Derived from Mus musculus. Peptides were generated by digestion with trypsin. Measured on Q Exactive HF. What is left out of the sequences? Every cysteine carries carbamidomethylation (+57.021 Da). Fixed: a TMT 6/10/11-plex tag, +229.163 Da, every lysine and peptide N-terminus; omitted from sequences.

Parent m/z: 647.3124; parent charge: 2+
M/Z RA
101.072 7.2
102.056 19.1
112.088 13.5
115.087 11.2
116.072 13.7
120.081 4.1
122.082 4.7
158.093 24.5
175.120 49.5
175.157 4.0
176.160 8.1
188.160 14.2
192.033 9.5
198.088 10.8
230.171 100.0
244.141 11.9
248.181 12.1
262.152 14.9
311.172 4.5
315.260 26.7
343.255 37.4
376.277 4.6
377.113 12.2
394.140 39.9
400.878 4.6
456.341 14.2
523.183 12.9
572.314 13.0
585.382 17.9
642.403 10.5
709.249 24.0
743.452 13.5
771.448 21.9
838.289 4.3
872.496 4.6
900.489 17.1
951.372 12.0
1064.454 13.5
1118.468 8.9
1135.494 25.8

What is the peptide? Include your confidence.
LIEAEDNM(ox)N (90%)

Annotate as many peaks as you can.
  394.140 y3
  709.249 y6
  838.289 y7
  951.372 y8
  343.255 b1
  456.341 b2
  585.382 b3
  900.489 b6
  377.113 y3-NH3
  315.260 a1
  872.496 a6
  102.056 E immonium
  230.171 whole tag

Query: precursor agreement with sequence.
m/z calculated: 647.3133. Resulting error: -1.4 ppm.

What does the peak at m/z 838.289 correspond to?
Assignment for m/z 838.289: y7, i.e. the last 7 residues (EAEDNMN), charge 1+.

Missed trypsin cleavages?
None present.

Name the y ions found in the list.
y3, y6, y7 and y8.